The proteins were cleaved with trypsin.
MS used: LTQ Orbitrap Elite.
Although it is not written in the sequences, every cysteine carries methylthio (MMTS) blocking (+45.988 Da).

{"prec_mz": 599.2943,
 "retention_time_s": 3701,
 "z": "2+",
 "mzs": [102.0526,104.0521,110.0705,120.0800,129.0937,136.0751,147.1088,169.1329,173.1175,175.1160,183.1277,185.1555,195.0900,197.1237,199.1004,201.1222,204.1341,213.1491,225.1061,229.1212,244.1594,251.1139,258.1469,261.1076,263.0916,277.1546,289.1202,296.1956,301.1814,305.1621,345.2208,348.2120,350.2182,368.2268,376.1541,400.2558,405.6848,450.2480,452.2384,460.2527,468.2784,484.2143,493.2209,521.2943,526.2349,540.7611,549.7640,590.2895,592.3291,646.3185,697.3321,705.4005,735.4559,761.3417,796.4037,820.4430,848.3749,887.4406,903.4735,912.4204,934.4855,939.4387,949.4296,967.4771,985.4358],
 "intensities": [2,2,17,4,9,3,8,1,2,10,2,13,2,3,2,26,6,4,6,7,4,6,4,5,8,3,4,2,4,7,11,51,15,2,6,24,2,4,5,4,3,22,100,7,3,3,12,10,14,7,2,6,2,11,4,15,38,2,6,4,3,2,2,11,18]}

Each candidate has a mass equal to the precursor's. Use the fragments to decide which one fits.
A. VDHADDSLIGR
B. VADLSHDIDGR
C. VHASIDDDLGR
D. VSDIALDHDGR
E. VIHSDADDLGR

E fits best. Matched b and y ions by option: 3 for A, 3 for B, 4 for C, 2 for D and 10 for E.

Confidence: very high
Assigned peaks: imm H (110.07) | y1 (175.12) | y3 (345.22) | b3 (350.22) | y4 (460.25) | y9-H2O²⁺ (484.21) | y9²⁺ (493.22) | y10-H2O²⁺ (540.76) | y10²⁺ (549.76) | prec-H2O²⁺ (590.29) | y6 (646.32) | y7 (761.34) | y8 (848.37) | y9 (985.44)